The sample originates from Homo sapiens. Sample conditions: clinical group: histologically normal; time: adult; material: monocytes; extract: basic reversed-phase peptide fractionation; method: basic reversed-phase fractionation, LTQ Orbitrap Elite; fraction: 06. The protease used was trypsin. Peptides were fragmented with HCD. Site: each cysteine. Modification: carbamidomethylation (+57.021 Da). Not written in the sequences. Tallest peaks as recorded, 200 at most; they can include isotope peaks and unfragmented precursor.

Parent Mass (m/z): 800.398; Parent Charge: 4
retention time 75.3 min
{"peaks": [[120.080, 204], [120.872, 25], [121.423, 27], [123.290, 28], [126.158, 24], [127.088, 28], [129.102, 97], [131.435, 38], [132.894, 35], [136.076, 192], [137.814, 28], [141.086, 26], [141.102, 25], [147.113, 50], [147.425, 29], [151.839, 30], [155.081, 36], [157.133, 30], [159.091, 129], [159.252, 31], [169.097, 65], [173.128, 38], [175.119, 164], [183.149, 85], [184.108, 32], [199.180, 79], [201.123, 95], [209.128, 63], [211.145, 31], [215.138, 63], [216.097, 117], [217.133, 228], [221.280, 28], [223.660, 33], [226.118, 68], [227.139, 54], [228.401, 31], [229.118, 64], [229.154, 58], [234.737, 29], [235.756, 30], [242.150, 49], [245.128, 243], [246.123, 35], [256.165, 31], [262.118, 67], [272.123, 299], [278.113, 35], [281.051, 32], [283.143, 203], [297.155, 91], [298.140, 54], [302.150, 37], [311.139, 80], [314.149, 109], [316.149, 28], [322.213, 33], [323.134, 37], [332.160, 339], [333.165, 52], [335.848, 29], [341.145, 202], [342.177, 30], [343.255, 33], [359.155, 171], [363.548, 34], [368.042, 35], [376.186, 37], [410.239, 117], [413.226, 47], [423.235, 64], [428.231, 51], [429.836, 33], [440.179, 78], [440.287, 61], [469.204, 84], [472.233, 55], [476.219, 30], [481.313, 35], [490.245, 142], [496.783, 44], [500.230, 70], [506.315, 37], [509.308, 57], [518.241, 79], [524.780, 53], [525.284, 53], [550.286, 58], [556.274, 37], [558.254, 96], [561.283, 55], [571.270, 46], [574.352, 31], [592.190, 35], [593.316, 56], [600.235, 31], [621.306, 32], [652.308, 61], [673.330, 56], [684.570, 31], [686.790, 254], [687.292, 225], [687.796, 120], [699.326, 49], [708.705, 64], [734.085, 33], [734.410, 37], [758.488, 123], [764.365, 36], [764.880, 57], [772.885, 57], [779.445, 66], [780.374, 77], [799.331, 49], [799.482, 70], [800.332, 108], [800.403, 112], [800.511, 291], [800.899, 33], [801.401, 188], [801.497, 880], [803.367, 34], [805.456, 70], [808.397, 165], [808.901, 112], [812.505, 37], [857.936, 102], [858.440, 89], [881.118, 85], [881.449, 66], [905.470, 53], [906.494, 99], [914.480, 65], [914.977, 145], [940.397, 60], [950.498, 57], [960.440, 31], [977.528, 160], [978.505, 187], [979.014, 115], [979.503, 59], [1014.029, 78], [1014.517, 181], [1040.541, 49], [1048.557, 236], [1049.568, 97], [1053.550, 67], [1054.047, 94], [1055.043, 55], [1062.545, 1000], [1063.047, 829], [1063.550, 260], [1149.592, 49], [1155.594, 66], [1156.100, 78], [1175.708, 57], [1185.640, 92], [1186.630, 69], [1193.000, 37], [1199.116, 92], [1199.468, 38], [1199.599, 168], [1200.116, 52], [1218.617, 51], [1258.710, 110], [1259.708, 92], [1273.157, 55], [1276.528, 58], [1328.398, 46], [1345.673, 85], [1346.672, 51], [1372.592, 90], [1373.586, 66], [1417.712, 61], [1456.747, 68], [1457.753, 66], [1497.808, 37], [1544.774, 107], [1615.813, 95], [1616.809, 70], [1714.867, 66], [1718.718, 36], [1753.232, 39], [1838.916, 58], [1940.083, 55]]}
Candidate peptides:
#1 [Carbamyl]-DLSQAPFSWPAGALVAQACHAATAALHTHR: 0.99
Molecular formula: C140H212N44O41S
Bond coverage: 22 of 29
Protein match: Putative peptidyl-tRNA hydrolase PTRHD1 (PTRHD1, Q6GMV3)
Residues: 34-63
Species: Homo sapiens
Neutral mass: 3197.563 Da
Identified fragments: 175.119 = y1 +R, 413.226 = y3 +TH, 550.286 = y4 +H, 734.410 = y6 +AL, 805.456 = y7 +A, 906.494 = y8 +T, 977.528 = y9 +A, 1048.557 = y10 +A, 524.780 = y10^2+, 1185.640 = y11 +H, 593.316 = y11^2+, 1345.673 = y12 +C, 673.330 = y12^2+, 1544.774 = y14 +QA, 772.885 = y14^2+, 1615.813 = y15 +A, 808.397 = y15^2+, 1714.867 = y16 +V, 857.936 = y16^2+, 914.480 = y17^2+ +L, 978.505 = y19^2+ +GA, 1014.029 = y20^2+ +A, 1062.545 = y21^2+ +P, 708.705 = y21^3+, 1155.594 = y22^2+ +W, 1199.116 = y23^2+ +S, 881.118 = y25^3+ +PF, 272.123 = b2 +[Carbamyl]-DL, 359.155 = b3 +S, 558.254 = b5 +QA, 764.365 = y14-17^2+, 905.470 = y17-18^2+, 1053.550 = y21-18^2+, 1054.047 = y21-17^2+, 341.145 = b3-18, 469.204 = b4-18, 800.403 = precursor^4+, 141.102 = internal-AP-28, 169.097 = internal-AP, 173.128 = internal-LS-28, 201.123 = internal-LS, 216.097 = internal-SQ, 217.133 = internal-PF-28, 226.118 = internal-PAG, 242.150 = internal-GAL, 245.128 = internal-PF, 256.165 = internal-AAL, 297.155 = internal-QAP, 314.149 = internal-PFS-18, 332.160 = internal-PFS, 410.239 = internal-PAGAL, 423.235 = internal-ALHT, 509.308 = internal-PAGALV, 518.241 = internal-PFSW, 120.080 = imm(F), 159.091 = imm(W), 333.165 = internal-PFS M+1, 525.284 = y10^2+ M+1, 808.901 = y15^2+ M+1, 858.440 = y16^2+ M+1, 881.449 = y25^3+ M+1, 979.014 = y19^2+ M+1, 1049.568 = y10 M+1, 1063.047 = y21^2+ M+1, 1063.550 = y21^2+ M+2, 1156.100 = y22^2+ M+1, 1346.672 = y12 M+1, 1616.809 = y15 M+1